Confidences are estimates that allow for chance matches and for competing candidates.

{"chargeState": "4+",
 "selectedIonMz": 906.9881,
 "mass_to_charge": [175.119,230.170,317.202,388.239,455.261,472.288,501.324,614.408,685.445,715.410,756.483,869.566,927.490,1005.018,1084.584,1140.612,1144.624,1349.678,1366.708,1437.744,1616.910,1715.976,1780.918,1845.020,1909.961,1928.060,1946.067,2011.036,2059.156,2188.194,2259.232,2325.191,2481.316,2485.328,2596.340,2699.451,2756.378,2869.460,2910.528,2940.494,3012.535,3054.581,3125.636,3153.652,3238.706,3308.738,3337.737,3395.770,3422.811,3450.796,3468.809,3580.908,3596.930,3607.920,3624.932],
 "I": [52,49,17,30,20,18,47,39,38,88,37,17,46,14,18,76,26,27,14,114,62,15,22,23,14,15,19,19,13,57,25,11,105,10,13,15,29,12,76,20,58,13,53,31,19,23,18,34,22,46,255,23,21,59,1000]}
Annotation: {"175.119": "y1 +R", "472.288": "y4 +PSL", "715.410": "y7 +SGV", "927.490": "y9 +PD", "1140.612": "y11 +GR", "1366.708": "y13 +PE", "1437.744": "y14 +A", "1780.918": "y17 +TLE", "1909.961": "y18 +E", "1005.018": "y19^2 +V", "2481.316": "y21 +K[+229.1629]D", "2596.340": "y22 +D", "2756.378": "y23 +C[+57.0215]", "2869.460": "y24 +L", "2940.494": "y25 +A", "3308.738": "y29", "317.202": "b1 +[+229.1629]-S", "388.239": "b2 +A", "501.324": "b3 +L", "614.408": "b4 +I", "685.445": "b5 +A", "756.483": "b6 +A", "869.566": "b7 +L", "1144.624": "b9 +C[+57.0215]D", "1616.910": "b11 +K[+229.1629]D", "1715.976": "b12 +V", "1845.020": "b13 +E", "1946.067": "b14 +T", "2059.156": "b15 +L", "2188.194": "b16 +E", "2259.232": "b17 +A", "2485.328": "b19 +PE", "2910.528": "b23", "3054.581": "b25 +SG", "3153.652": "b26 +V", "3337.737": "b28 +PS", "3450.796": "b29 +L", "455.261": "y4-17", "1349.678": "y13-17", "1928.060": "b14-18", "3422.811": "a29", "3624.932": "parent", "230.170": "cleaved tag"}
What it could be: {"[+229.1629]-SALIAALC[+57.0215]DK[+229.1629]DVETLEAPEGRPDSGVPSLR": "99%"}
Molecular formula: C150[13C]8H264N40[15N]2O52S; Error: -0.0 ppm; Cleavages seen: 23 of 29; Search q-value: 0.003; From protein: Immunity-related GTPase family Q protein (IRGQ, Q8WZA9); Residues: 21-50; Species: Homo sapiens

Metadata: Source species: Homo sapiens. Conditions of this sample: material: esophageal biopsy; multiplexed: Barrett's esophagus, paired adjacent normal and non-Barrett's control biopsies. Protease for the digest: trypsin. Spectrometer: Q Exactive HF-X. Processing: isotope clusters collapsed and converted to charge 1; other peaks left as measured.